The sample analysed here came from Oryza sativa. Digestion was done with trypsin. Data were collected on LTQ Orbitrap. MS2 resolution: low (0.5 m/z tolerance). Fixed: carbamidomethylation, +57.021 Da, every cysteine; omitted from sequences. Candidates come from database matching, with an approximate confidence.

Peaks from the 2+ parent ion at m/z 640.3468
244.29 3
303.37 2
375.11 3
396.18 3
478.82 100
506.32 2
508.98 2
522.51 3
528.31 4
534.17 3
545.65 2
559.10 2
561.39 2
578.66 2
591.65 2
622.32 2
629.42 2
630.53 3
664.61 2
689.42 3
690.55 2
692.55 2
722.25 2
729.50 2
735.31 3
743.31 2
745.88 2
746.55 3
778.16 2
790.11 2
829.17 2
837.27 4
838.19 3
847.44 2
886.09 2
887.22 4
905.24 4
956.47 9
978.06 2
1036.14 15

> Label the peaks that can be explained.
244.29 y2 +PK | 375.11 y3 +M | 561.39 y4 +W | 689.42 y5 +Q | 956.47 y8 +PLG | 478.82 y8^2 | 528.31 y9^2 +V | 534.17 b5 | 905.24 b8 +GQW | 1036.14 b9 +M | 506.32 a5

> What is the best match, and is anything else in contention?
[-17.0265]-QLVPLGQWMPK 0.99